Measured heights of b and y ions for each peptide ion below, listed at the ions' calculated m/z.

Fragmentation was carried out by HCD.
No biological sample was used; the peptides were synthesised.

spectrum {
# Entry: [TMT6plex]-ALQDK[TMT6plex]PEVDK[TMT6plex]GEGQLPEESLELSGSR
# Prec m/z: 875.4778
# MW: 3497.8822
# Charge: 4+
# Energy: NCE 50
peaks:
productMz = 175.1190; h = 40; label = y1+,
productMz = 262.1510; h = 8; label = y2+,
productMz = 301.2073; h = 93; label = b1+,
productMz = 319.1725; h = 14; label = y3+,
productMz = 406.2045; h = 25; label = y4+,
productMz = 414.2914; h = 44; label = b2+,
productMz = 507.8210; h = 14; label = b5++,
productMz = 519.2885; h = 45; label = y5+,
productMz = 542.3500; h = 27; label = b3+,
productMz = 556.3474; h = 4; label = b6++,
productMz = 620.8687; h = 12; label = b7++,
productMz = 623.7065; h = 1; label = b11+++,
productMz = 648.3311; h = 15; label = y6+,
productMz = 657.3769; h = 100; label = b4+,
productMz = 666.7207; h = 4; label = b12+++,
productMz = 670.4030; h = 2; label = b8++,
productMz = 685.7278; h = 4; label = b13+++,
productMz = 727.9164; h = 16; label = b9++,
productMz = 728.4140; h = 18; label = b14+++,
productMz = 761.4152; h = 12; label = y7+,
productMz = 766.1087; h = 2; label = b15+++,
productMz = 798.4597; h = 19; label = b16+++,
productMz = 841.4738; h = 2; label = b17+++,
productMz = 848.4472; h = 33; label = y8+,
productMz = 913.4987; h = 4; label = b19+++,
productMz = 977.4898; h = 21; label = y9+,
productMz = 999.5774; h = 5; label = b12++,
productMz = 1014.6348; h = 7; label = b5+,
productMz = 1092.1174; h = 2; label = b14++,
productMz = 1106.5323; h = 12; label = y10+,
productMz = 1203.5852; h = 35; label = y11+,
productMz = 1261.7072; h = 1; label = b17++,
productMz = 1316.6692; h = 6; label = y12+,
productMz = 1454.8256; h = 2; label = b9+,
productMz = 1501.7493; h = 5; label = y14+,
productMz = 1687.8134; h = 2; label = y16+
}

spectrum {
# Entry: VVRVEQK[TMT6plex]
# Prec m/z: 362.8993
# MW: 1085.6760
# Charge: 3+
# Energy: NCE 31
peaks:
productMz = 199.1441; h = 4; label = b2+,
productMz = 355.2452; h = 6; label = b3+,
productMz = 376.2757; h = 34; label = y1+,
productMz = 444.7769; h = 48; label = y5++,
productMz = 454.3136; h = 4; label = b4+,
productMz = 494.3111; h = 100; label = y6++,
productMz = 504.3343; h = 13; label = y2+,
productMz = 583.3562; h = 8; label = b5+,
productMz = 633.3769; h = 3; label = y3+,
productMz = 732.4453; h = 5; label = y4+
}

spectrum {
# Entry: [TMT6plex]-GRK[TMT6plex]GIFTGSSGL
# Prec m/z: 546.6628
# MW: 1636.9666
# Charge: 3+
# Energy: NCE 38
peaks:
productMz = 132.1019; h = 100; label = y1+,
productMz = 189.1234; h = 87; label = y2+,
productMz = 222.1500; h = 3; label = b2++,
productMz = 276.1554; h = 16; label = y3+,
productMz = 287.1917; h = 2; label = b1+,
productMz = 400.7790; h = 5; label = b3++,
productMz = 485.8317; h = 6; label = b5++,
productMz = 559.3660; h = 14; label = b6++,
productMz = 609.8898; h = 14; label = b7++,
productMz = 638.4005; h = 63; label = b8++,
productMz = 676.3984; h = 6; label = y11++,
productMz = 681.9165; h = 65; label = b9++,
productMz = 725.4326; h = 49; label = b10++,
productMz = 753.9433; h = 76; label = b11++
}

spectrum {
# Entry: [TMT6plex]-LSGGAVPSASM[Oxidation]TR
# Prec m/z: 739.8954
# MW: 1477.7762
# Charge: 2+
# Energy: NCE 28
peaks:
productMz = 175.1190; h = 18; label = y1+,
productMz = 276.1666; h = 7; label = y2+,
productMz = 343.2543; h = 68; label = b1+,
productMz = 423.2020; h = 1; label = y3+,
productMz = 430.2863; h = 23; label = b2+,
productMz = 487.3078; h = 8; label = b3+,
productMz = 510.2341; h = 2; label = y4+,
productMz = 544.3292; h = 7; label = b4+,
productMz = 615.3663; h = 30; label = b5+,
productMz = 714.4348; h = 100; label = b6+,
productMz = 765.3560; h = 35; label = y7+,
productMz = 864.4244; h = 4; label = y8+,
productMz = 898.5195; h = 4; label = b8+,
productMz = 935.4615; h = 2; label = y9+,
productMz = 969.5566; h = 6; label = b9+,
productMz = 992.4830; h = 2; label = y10+,
productMz = 1049.5044; h = 7; label = y11+,
productMz = 1056.5887; h = 4; label = b10+,
productMz = 1136.5365; h = 22; label = y12+,
productMz = 1304.6718; h = 2; label = b12+
}

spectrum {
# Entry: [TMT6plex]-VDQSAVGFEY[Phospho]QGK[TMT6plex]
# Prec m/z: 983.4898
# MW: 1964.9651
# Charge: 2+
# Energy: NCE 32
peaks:
productMz = 329.2386; h = 36; label = b1+,
productMz = 376.2757; h = 22; label = y1+,
productMz = 433.2972; h = 33; label = y2+,
productMz = 444.2656; h = 100; label = b2+,
productMz = 561.3558; h = 15; label = y3+,
productMz = 572.3242; h = 23; label = b3+,
productMz = 659.3562; h = 25; label = b4+,
productMz = 730.3933; h = 41; label = b5+,
productMz = 804.3854; h = 17; label = y4+,
productMz = 829.4617; h = 48; label = b6+,
productMz = 886.4832; h = 14; label = b7+,
productMz = 933.4280; h = 9; label = y5+,
productMz = 1033.5516; h = 9; label = b8+,
productMz = 1080.4965; h = 8; label = y6+,
productMz = 1137.5179; h = 38; label = y7+,
productMz = 1162.5941; h = 9; label = b9+,
productMz = 1236.5863; h = 11; label = y8+,
productMz = 1307.6234; h = 9; label = y9+,
productMz = 1394.6555; h = 8; label = y10+,
productMz = 1405.6238; h = 3; label = b10+,
productMz = 1522.7140; h = 3; label = y11+,
productMz = 1590.7039; h = 2; label = b12+,
productMz = 1637.7410; h = 6; label = y12+
}